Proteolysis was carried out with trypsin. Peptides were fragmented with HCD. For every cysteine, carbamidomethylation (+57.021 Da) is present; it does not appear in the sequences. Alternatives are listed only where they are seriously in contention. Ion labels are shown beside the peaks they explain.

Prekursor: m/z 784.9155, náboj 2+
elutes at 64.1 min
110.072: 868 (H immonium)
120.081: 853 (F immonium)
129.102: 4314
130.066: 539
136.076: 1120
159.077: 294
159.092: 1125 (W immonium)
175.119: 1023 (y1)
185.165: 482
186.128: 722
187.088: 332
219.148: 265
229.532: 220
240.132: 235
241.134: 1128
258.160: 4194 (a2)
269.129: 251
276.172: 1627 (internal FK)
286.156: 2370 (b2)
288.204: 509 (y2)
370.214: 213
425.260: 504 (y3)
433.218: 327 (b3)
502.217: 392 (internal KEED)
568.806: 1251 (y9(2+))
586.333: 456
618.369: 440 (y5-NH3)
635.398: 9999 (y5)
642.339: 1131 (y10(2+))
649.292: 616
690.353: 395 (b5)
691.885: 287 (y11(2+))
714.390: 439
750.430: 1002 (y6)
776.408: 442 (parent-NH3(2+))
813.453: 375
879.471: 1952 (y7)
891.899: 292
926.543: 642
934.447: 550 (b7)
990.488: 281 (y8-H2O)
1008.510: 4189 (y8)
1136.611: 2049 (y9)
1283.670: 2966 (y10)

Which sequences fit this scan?
WVFKEEDPIHLR
Est. probability: 0.99
Alternatives: none close

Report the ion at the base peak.
The peak at m/z 635.398 comes from y5, that is, the last 5 residues (PIHLR), charge 1+.